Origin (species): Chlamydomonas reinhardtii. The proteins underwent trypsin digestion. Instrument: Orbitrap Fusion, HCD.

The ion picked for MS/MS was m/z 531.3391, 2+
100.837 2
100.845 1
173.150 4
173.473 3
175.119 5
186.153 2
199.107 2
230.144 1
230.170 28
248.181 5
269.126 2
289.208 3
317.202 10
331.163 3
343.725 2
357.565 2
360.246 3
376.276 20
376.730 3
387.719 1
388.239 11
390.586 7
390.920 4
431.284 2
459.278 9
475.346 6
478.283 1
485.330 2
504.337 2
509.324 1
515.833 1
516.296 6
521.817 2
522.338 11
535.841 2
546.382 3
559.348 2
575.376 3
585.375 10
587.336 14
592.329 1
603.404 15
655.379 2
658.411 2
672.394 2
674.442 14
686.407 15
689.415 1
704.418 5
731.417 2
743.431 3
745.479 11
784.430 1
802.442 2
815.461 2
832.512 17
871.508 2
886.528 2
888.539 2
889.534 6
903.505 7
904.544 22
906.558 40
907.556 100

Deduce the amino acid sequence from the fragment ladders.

Neutral mass 1060.664 Da (precursor m/z 531.3391, 2+).

Stepping through the y ions from the C-terminus, beginning from water plus a proton (19.018):
y1 376.276: +357.258 = K(+229.16)
y2 475.346: +99.070 = V
y3 546.382: +71.036 = A
y4 603.404: +57.022 = G
y5 674.442: +71.038 = A
y6 745.479: +71.037 = A
Spacing between the final y ion and MH+: 316.19 = S with the terminal +229.16

b ladder (N-terminus first), start = proton (1.007):
b1 317.202: +316.195 = S with the terminal +229.16
b2 388.239: +71.037 = A
b3 459.278: +71.039 = A
b4 516.296: +57.018 = G
b5 587.336: +71.040 = A
b6 686.407: +99.071 = V
The last b ion falls 357.25 short of MH+ minus water, which corresponds to K(+229.16)

The matching sequence is (+229.16)-SAAGAVK(+229.16), which has a calculated mass of 1060.665 Da.

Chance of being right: 99%
Fragment assignments:
* 376.276 = y1
* 475.346 = y2
* 546.382 = y3
* 603.404 = y4
* 674.442 = y5
* 745.479 = y6
* 317.202 = b1
* 388.239 = b2
* 459.278 = b3
* 516.296 = b4
* 587.336 = b5
* 686.407 = b6
* 289.208 = a1
* 360.246 = a2
* 431.284 = a3
* 658.411 = a6
* 522.338 = precursor-H2O(2+)
* 230.170 = intact tag